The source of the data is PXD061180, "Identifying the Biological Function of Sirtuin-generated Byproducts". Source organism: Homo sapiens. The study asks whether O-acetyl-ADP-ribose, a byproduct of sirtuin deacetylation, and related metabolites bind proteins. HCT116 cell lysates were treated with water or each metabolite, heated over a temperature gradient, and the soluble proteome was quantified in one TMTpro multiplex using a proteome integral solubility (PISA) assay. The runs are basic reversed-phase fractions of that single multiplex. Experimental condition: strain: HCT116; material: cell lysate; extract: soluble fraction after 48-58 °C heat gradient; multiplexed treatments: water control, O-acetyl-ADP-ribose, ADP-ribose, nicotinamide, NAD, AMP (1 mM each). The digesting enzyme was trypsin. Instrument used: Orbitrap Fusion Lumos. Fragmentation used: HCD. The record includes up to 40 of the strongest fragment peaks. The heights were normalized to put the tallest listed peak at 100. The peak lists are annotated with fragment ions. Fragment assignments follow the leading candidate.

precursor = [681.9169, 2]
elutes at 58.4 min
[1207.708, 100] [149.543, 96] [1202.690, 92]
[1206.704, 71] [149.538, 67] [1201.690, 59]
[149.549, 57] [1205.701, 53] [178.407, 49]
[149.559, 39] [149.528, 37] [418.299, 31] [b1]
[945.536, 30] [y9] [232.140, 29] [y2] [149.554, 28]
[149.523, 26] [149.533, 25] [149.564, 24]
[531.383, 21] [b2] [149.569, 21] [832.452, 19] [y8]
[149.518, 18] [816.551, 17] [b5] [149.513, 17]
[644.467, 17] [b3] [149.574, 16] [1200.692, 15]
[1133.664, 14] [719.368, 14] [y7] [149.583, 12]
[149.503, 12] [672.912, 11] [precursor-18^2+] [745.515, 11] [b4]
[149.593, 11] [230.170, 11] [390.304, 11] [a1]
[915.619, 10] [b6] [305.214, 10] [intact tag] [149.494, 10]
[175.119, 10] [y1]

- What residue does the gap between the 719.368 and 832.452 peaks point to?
  Difference 113.084, in line with leucine or isoleucine (L/I) (residue mass 113.084).

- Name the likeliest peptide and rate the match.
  {"(tmtpro)-LLLTAVSEGR": "secure"}

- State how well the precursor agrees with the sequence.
  The theoretical m/z is 681.9174, which gives an error of -0.8 ppm.

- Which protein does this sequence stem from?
  Multifunctional protein CAD (CAD, P27708), residues 1713 to 1722.

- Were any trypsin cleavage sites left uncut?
  There are none.

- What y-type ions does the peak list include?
  y1, y2, y7, y8 and y9.